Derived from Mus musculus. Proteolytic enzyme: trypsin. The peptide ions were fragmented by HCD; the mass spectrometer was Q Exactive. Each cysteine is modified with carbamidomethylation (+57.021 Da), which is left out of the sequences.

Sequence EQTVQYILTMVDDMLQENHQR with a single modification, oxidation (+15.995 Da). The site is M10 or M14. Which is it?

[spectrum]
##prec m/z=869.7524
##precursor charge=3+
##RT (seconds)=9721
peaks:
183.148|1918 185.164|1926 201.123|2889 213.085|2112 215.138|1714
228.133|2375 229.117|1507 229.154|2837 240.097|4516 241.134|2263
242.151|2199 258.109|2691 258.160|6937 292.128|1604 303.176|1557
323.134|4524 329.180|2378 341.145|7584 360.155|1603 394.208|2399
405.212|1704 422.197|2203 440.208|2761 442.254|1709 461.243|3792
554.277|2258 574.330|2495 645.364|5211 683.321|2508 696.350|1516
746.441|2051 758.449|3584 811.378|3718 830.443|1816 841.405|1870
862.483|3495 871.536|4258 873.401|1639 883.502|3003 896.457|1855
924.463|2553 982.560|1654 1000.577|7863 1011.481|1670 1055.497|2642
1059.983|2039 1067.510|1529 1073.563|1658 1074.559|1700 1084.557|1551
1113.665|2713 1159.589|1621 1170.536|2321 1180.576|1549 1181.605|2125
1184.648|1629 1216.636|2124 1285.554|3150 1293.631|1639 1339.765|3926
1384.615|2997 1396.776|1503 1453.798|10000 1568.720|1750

M10 carries the modification: EQTVQYILTM(ox)VDDMLQENHQR. A modification at M10 accounts for y8 at 1055.497, y10 at 1285.554 and y11 at 1384.615, whereas one at M14 does not.

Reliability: 90%
Assignments:
- 303.176: y2
- 554.277: y4
- 683.321: y5
- 811.378: y6
- 924.463: y7
- 1055.497: y8
- 1170.536: y9
- 1285.554: y10
- 1384.615: y11
- 873.401: y14++
- 1011.481: y16++
- 258.109: b2
- 841.405: y14-CH4SO++
- 240.097: b2-H2O
- 341.145: b3-H2O
- 440.208: b4-H2O
- 1159.589: b10-CH4SO
- 329.180: int. QTV
- 360.155: int. DML
- 405.212: int. QYI
- 461.243: int. LTM(ox)V